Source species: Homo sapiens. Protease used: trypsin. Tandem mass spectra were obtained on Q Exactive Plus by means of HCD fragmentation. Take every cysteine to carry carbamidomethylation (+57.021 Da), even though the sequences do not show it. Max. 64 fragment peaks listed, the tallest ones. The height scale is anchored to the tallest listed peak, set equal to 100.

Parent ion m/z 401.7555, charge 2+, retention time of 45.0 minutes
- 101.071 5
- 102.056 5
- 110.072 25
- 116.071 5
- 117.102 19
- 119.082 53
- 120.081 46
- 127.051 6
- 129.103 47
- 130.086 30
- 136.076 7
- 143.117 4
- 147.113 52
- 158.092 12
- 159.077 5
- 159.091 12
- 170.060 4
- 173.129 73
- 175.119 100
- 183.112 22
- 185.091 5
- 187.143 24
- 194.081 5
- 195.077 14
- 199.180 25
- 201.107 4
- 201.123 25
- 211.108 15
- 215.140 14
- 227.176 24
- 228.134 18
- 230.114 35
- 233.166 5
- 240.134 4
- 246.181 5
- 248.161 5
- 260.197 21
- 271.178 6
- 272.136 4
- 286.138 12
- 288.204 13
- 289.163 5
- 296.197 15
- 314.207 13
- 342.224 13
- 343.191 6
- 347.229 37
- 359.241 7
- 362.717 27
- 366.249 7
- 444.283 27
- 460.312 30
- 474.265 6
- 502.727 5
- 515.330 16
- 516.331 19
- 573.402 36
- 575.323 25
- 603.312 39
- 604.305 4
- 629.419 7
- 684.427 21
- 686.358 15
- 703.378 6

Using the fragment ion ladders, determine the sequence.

The precursor ion (m/z 401.7555, charge 2+) has a neutral mass of 801.496 Da.

y series, read from the C-terminus, starting from water plus a proton (19.018):
y1 147.113: +128.095 = K
y2 260.197: +113.084 = L/I
y3 347.229: +87.032 = S
y4 460.312: +113.083 = L/I
y5 573.402: +113.090 = L/I
From the final y ion to the full peptide (MH+): 229.10 = a gap (could be Q + T, in either order)

So far the sequence reads <229.10>LLSLK, with masses in place of the unread parts. L stands for leucine or isoleucine, which have the same mass.

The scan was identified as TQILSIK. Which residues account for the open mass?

229.10 Da is TQ, whose residues add up to 229.106.
The whole peptide comes to 801.496 Da, against 801.496 measured.

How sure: 0.99
Fragment assignments: 101.071 (imm. Q), 129.103 (y1-H2O), 130.086 (y1-NH3), 147.113 (y1), 230.114 (b2), 260.197 (y2), 296.197 (internal ILS-H2O), 314.207 (internal ILS), 342.224 (y6-H2O++), 347.229 (y3), 460.312 (y4), 573.402 (y5), 684.427 (y6-NH3)